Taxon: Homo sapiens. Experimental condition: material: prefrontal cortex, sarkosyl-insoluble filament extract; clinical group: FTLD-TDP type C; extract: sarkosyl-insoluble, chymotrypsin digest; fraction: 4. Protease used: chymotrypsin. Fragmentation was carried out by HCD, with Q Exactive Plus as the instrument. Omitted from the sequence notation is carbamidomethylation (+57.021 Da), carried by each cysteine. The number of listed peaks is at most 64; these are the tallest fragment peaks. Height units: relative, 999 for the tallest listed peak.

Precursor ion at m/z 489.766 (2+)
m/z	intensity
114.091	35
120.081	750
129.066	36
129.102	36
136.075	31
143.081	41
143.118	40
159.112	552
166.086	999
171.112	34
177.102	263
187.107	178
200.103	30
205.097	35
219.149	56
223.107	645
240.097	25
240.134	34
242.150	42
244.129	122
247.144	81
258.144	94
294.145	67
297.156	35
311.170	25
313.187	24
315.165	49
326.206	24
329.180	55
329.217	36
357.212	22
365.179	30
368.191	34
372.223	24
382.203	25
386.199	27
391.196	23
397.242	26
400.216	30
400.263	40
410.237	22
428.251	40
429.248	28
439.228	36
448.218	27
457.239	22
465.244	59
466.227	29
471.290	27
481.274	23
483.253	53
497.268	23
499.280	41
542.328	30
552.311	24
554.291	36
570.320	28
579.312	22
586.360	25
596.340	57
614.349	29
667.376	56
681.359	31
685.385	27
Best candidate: SVGLSGLAAGF
Probability: 99%
Competing matches: none in contention
Calculated monoisotopic mass: 977.5182 Da
Intensity explained: 74%
Bond coverage: 7 of 10
Taxon: Homo sapiens
Interpreted peaks:
ion	m/z
y1	166.086
F immonium	120.081
y2	223.107
a2	159.112
b2	187.107
b3	244.129
internal-GLS	258.144
y3	294.145
b7-H2O	596.340
b8-H2O	667.376
internal-SGLA	329.180
b6-H2O	483.253
internal-GLSG	315.165
internal-GLA	242.150
internal-AA	143.081
internal-GL-CO	143.118
a4	329.217
internal-AG	129.066
y2-H2O	205.097
internal-GLS-H2O	240.134
internal-GL	171.112
y4	365.179
internal-AAG	200.103
b7	614.349
b8	685.385
internal-GLAA	313.187
b4	357.212